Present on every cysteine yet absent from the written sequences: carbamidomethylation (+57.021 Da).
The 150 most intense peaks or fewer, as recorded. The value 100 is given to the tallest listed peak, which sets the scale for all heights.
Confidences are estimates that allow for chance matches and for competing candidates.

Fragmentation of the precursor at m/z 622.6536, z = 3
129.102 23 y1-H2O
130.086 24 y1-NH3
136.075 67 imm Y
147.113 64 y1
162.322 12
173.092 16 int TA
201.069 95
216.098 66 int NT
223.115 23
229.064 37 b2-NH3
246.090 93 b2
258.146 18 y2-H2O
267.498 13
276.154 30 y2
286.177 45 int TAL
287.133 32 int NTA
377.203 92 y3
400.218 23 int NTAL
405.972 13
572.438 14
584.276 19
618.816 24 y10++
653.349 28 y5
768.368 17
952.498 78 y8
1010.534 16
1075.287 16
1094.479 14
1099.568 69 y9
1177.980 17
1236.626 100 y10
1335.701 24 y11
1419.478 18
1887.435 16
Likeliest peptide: MNTALVHFALDYLTEK
Confidence: confident, 99%
PTMs: none
Mass error: -0.2 ppm
Share of listed intensity explained: 76%
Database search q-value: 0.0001
Protein match: Serine--tRNA ligase (serS, A0A060HD38)
Residues the ladder does not order: M1-N2, T3-L5, A9-D11, Y12-L13

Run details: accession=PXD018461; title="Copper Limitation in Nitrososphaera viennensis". The analysed material came from Nitrososphaera viennensis EN76. Cleavage enzyme: trypsin. The experiment used Q Exactive Plus as its mass spectrometer. The software merged each recognised isotope cluster into one peak at charge 1.